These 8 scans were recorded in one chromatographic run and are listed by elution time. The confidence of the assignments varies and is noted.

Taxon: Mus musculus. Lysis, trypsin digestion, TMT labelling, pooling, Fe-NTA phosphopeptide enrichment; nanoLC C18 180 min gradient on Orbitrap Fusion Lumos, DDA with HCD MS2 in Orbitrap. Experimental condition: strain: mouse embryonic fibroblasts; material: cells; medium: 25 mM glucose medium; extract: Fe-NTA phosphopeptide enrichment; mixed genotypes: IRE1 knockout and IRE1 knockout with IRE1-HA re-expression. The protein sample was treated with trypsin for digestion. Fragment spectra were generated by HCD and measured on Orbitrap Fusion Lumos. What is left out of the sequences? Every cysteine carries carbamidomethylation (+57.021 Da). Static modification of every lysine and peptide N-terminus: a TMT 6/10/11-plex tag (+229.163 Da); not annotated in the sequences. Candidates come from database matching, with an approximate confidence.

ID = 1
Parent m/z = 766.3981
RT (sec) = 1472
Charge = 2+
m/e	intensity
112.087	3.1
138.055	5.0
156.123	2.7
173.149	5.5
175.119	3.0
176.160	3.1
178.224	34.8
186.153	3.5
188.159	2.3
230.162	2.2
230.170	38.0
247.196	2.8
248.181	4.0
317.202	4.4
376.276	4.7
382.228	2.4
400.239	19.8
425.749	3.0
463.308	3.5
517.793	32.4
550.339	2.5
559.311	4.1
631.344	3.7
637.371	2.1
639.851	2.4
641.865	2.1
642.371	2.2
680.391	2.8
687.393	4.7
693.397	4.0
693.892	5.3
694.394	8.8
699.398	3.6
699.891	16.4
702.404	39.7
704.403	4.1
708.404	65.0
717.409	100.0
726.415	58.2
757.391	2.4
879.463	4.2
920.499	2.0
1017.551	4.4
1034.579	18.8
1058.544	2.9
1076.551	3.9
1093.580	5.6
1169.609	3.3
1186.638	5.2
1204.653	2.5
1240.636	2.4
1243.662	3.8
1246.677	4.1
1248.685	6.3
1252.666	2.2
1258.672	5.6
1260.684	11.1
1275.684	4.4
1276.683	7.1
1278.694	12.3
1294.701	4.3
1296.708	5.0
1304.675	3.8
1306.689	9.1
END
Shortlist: {"ST[Phospho]PSRGSSSK": "confident"}
Protein match: FACT complex subunit SSRP1 (Ssrp1, Q08943)
Residues: 641-650
Assigned peaks: 717.41 -> precursor-H3PO4++; 230.17 -> whole tag; 517.79 -> y8++; 400.24 -> b2-H3PO4+; 1034.58 -> y8+; 694.39 -> y5+; 376.28 -> y1+; 1017.55 -> y8-NH3+; 317.20 -> b1+; 559.31 -> y9-H3PO4++; 463.31 -> y2+; 112.09 -> immonium R-NH3; 425.75 -> y6++; 1058.54 -> b9-H3PO4+; 550.34 -> y3+; 757.39 -> precursor-H2O++; 637.37 -> y4+; 920.50 -> y7-NH3+

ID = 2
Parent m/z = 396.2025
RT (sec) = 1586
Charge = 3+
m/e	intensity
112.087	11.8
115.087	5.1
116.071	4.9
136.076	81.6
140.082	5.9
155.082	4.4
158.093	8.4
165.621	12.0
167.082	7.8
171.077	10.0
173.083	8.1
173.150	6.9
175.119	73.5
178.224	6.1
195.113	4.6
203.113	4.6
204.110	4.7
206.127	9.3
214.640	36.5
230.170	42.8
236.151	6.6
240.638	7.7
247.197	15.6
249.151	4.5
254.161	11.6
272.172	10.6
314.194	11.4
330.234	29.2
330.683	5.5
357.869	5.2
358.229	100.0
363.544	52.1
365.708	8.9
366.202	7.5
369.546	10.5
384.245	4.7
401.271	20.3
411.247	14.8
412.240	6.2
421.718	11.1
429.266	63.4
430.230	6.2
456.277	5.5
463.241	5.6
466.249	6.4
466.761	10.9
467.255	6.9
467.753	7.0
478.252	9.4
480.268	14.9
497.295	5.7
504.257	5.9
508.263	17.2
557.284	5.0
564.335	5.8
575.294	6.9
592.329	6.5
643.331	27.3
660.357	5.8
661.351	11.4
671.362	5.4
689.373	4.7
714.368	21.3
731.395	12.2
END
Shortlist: {"QAYS[Phospho]PRR": "confident"}
Protein match: Thyroid hormone receptor-associated protein 3 (Thrap3, Q569Z6)
Residues: 116-122
Assigned peaks: 358.23 -> b1+; 136.08 -> immonium Y; 175.12 -> y1+; 429.27 -> b2+; 363.54 -> precursor-H3PO4+++; 230.17 -> whole tag; 214.64 -> y3++; 330.23 -> a1+; 401.27 -> a2+; 411.25 -> y3-NH3+; 731.40 -> y6-H3PO4+; 112.09 -> immonium R-NH3; 254.16 -> internal PR; 661.35 -> b4-H3PO4+; 314.19 -> y2-NH3+; 206.13 -> y3-NH3++; 158.09 -> y1-NH3+; 366.20 -> y6-H3PO4++; 592.33 -> b3+; 412.24 -> b2-NH3+; 564.34 -> a3+; 660.36 -> y5-H3PO4+; 497.30 -> y4-H3PO4+; 330.68 -> y5-H3PO4++; 249.15 -> y4-H3PO4++

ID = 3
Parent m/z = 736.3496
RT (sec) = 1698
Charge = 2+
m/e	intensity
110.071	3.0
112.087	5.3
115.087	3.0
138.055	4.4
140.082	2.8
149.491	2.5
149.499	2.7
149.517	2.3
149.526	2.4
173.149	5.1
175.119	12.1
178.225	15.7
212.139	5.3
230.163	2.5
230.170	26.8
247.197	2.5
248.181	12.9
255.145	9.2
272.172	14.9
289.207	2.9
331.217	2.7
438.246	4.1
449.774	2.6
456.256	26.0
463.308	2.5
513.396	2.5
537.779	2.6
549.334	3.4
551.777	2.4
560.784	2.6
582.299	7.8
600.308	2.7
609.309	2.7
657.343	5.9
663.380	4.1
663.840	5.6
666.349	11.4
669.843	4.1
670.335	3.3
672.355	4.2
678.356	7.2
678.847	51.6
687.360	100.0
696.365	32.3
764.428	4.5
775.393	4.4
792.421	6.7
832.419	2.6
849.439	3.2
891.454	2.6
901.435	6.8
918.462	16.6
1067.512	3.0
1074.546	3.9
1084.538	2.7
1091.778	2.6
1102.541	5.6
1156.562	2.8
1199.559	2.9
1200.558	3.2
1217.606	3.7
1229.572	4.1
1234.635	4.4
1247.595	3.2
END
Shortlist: {"YRNEGS[Phospho]PSPR": "probable"}
Protein match: Zinc finger CCCH domain-containing protein 13 (Zc3h13, E9Q784)
Residues: 902-911
Assigned peaks: 687.36 -> precursor-H3PO4++; 230.17 -> whole tag; 456.26 -> y4+; 918.46 -> b6-H3PO4+; 272.17 -> y2+; 175.12 -> y1+; 255.15 -> y2-NH3+; 582.30 -> y6-H3PO4+; 792.42 -> b4+; 1102.54 -> b8-H3PO4+; 112.09 -> immonium R-NH3; 764.43 -> a4+; 775.39 -> b4-NH3+; 438.25 -> y4-H2O+; 663.38 -> b3+; 549.33 -> b2+; 849.44 -> b5+; 600.31 -> b9-H3PO4++; 832.42 -> b5-NH3+; 551.78 -> b8-H3PO4++

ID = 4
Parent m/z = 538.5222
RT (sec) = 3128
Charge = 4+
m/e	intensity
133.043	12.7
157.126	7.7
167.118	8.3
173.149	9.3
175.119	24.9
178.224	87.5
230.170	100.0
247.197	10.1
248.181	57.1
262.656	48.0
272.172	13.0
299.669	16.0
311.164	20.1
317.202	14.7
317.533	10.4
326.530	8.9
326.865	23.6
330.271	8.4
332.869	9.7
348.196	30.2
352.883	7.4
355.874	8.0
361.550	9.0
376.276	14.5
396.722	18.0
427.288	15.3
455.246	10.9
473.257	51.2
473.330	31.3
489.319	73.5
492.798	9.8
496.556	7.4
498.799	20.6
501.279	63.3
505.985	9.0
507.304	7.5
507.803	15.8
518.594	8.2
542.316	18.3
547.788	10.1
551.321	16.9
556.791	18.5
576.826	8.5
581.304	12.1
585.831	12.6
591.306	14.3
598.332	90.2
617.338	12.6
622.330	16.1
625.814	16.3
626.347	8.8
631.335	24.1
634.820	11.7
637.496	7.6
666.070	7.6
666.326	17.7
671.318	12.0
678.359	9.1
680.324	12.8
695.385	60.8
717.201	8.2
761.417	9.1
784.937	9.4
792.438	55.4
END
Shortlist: {"SSS[Phospho]PSKSCPPPPQTR": "likely", "SS[Phospho]SPSKSCPPPPQTR": "unlikely"}
Positional isomers that this scan does not fully resolve.
Protein match: Receptor-transporting protein 4 (Rtp4, Q9ER80)
Residues: 186-200
Assigned peaks (best match): 230.17 -> whole tag; 598.33 -> y5+; 501.28 -> y4+; 695.39 -> y6+; 792.44 -> y7+; 473.26 -> b3-H3PO4+; 348.20 -> y6++; 175.12 -> y1+; 631.34 -> b8-H3PO4++; 556.79 -> b6++; 396.72 -> y7++; 551.32 -> b7-H3PO4++; 299.67 -> y5++; 507.80 -> b6-H3PO4++; 317.20 -> b1+; 591.31 -> b7-H2O++; 680.32 -> b8++; 133.04 -> immonium C(cam); 581.30 -> y5-NH3+; 671.32 -> b8-H2O++; 547.79 -> b6-H2O++; 678.36 -> y6-NH3+

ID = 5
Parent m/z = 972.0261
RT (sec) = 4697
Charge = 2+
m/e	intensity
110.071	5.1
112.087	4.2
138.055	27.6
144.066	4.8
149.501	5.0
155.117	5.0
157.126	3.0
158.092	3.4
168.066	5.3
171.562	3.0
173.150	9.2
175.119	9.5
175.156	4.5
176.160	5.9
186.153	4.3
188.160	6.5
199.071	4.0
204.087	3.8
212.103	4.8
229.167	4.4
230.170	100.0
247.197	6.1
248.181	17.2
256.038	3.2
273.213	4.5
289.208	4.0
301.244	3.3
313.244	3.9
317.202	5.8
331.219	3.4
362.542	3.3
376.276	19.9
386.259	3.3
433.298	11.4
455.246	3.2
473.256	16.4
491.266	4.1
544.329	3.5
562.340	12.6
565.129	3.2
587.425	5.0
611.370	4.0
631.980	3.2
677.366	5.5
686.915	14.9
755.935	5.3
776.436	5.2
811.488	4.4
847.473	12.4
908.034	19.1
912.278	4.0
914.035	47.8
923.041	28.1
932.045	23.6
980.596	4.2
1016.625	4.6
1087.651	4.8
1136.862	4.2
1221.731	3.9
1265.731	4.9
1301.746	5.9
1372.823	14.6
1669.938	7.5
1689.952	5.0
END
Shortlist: {"SSS[Phospho]PAKAVDEGK": "probable", "SS[Phospho]SPAKAVDEGK": "unlikely"}
Positional isomers that this scan does not fully resolve.
Protein match: Transport and Golgi organization protein 1 homolog (Mia3, Q8BI84)
Residues: 1768-1779
Assigned peaks (best match): 230.17 -> whole tag; 923.04 -> precursor-H3PO4++; 376.28 -> y1+; 473.26 -> b3-H3PO4+; 686.92 -> y9++; 1372.82 -> y9+; 562.34 -> y3+; 847.47 -> y6+; 433.30 -> y2+; 317.20 -> b1+; 677.37 -> y4+; 776.44 -> y5+; 811.49 -> internal PAKAVD; 289.21 -> a1+; 544.33 -> y3-H2O+

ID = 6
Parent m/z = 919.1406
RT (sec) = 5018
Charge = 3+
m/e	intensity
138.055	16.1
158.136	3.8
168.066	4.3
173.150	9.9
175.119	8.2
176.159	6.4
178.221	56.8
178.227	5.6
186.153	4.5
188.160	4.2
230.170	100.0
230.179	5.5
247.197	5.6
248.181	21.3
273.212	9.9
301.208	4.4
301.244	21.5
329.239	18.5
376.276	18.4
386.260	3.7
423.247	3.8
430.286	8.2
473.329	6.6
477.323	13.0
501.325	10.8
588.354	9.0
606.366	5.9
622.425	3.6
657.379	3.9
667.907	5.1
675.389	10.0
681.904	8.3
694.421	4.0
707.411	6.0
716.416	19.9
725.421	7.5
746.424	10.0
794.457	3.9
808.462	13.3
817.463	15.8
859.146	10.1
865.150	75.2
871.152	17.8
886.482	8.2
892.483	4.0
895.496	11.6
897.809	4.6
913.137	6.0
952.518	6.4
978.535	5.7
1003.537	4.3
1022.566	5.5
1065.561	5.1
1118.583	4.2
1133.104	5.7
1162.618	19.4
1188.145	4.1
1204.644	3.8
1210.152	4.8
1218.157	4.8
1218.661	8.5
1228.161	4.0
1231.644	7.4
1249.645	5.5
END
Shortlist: {"VTASSAATSKS[Phospho]PSM[Oxidation]STTETK": "likely", "VTASSAATSKSPS[Phospho]M[Oxidation]STTETK": "unlikely"}
Positional isomers that this scan does not fully resolve.
Protein match: Calpastatin (Cast, P51125)
Residues: 71-90
Assigned peaks (best match): 230.17 -> whole tag; 301.24 -> a1+; 716.42 -> b11-H3PO4++; 1162.62 -> y9-CH4SO+; 329.24 -> b1+; 376.28 -> y1+; 817.46 -> b7+; 808.46 -> y5+; 477.32 -> y2+; 895.50 -> y6+; 501.33 -> b3+; 746.42 -> b6+; 675.39 -> b5+; 588.35 -> b4+; 681.90 -> b10++; 886.48 -> precursor-H3PO4+++; 430.29 -> b2+; 473.33 -> a3+; 913.14 -> precursor-H2O+++; 707.41 -> y4+; 606.37 -> y3+; 978.54 -> y7-CH4SO+; 1065.56 -> y8-CH4SO+; 897.81 -> precursor-CH4SO+++; 657.38 -> b5-H2O+

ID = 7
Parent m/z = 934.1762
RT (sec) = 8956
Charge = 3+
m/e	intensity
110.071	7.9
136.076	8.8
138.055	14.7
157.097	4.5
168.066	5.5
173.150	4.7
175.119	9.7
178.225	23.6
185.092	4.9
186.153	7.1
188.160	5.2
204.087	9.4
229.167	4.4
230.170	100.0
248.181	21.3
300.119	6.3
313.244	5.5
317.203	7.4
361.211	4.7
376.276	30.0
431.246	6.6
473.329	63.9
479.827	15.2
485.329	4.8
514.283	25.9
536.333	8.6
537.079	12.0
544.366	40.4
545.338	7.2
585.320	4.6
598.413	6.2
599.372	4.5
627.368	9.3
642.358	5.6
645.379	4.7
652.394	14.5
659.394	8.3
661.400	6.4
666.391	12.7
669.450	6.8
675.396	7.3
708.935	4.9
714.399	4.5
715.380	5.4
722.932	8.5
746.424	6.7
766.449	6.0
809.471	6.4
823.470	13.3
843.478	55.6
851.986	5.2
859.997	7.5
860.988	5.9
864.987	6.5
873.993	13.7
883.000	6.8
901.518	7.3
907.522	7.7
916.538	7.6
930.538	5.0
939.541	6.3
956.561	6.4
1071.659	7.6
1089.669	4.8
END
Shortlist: {"SNTIS[Phospho]KPYISNTLPSDAPK": "possible", "SNT[Phospho]ISKPYISNTLPSDAPK": "unlikely"}
Positional isomers that this scan does not fully resolve.
Protein match: Cordon-bleu protein-like 1 (Cobll1, Q3UMF0)
Residues: 317-335
Assigned peaks (best match): 230.17 -> whole tag; 473.33 -> y2+; 843.48 -> y6+; 544.37 -> y3+; 376.28 -> y1+; 514.28 -> b3-H2O+; 873.99 -> b12-H3PO4++; 823.47 -> b11-H3PO4++; 666.39 -> b8-H3PO4++; 627.37 -> b4-H2O+; 136.08 -> immonium Y; 536.33 -> b6-H3PO4++; 722.93 -> b9-H3PO4++; 659.39 -> y4+; 1071.66 -> b6-H3PO4+; 317.20 -> b1+; 901.52 -> precursor-H3PO4+++; 746.42 -> y5+; 431.25 -> b2+; 956.56 -> y7+; 939.54 -> y7-NH3+; 300.12 -> internal PSD; 766.45 -> b10-H3PO4++; 715.38 -> b8++; 930.54 -> b13-H3PO4++; 185.09 -> internal PS; 645.38 -> b4+; 585.32 -> b6++; 157.10 -> internal PS-CO; 714.40 -> b5-H3PO4+

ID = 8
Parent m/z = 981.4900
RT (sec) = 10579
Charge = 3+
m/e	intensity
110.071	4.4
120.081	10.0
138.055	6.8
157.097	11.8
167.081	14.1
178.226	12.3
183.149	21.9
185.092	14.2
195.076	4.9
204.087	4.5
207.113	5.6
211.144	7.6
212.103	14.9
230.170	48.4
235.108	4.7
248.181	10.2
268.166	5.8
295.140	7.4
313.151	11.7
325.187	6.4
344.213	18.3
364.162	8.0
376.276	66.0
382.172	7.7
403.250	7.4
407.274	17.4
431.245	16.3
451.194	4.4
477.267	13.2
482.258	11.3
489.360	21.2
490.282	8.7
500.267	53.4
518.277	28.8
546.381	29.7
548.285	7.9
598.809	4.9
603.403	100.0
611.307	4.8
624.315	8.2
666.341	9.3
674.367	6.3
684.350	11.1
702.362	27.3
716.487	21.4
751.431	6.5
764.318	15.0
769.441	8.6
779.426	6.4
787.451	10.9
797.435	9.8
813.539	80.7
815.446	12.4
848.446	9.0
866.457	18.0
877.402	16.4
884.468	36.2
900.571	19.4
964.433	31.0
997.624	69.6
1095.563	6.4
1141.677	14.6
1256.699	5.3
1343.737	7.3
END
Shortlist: {"NSSPSIS[Phospho]PNTSFASDGSPSPLGGIK": "probable"}
Protein match: 5'-3' exoribonuclease 2 (Xrn2, Q9DBR1)
Residues: 469-493
Assigned peaks: 603.40 -> y4+; 813.54 -> y6+; 997.62 -> y8+; 376.28 -> y1+; 500.27 -> b3-H2O+; 230.17 -> whole tag; 884.47 -> b7-H3PO4+; 964.43 -> b7-H2O+; 546.38 -> y3+; 518.28 -> b3+; 702.36 -> b5+; 183.15 -> internal PL-CO; 716.49 -> y5+; 489.36 -> y2+; 900.57 -> y7+; 344.21 -> b1+; 866.46 -> y16-H2O++; 407.27 -> y6++; 431.25 -> b2+; 212.10 -> internal PN; 1141.68 -> y10+; 185.09 -> internal SP; 167.08 -> internal SP-H2O; 815.45 -> b6+; 157.10 -> internal SP-CO; 313.15 -> internal PNT; 684.35 -> b5-H2O+; 787.45 -> a6+; 120.08 -> immonium F; 797.44 -> b6-H2O+; 490.28 -> a3+; 211.14 -> internal PL; 295.14 -> internal PNT-H2O; 403.25 -> a2+; 1343.74 -> y12+; 1095.56 -> b9-H3PO4+; 325.19 -> internal PLGG; 674.37 -> a5+; 268.17 -> internal PLG; 207.11 -> internal SF-CO; 1256.70 -> y11+; 235.11 -> internal SF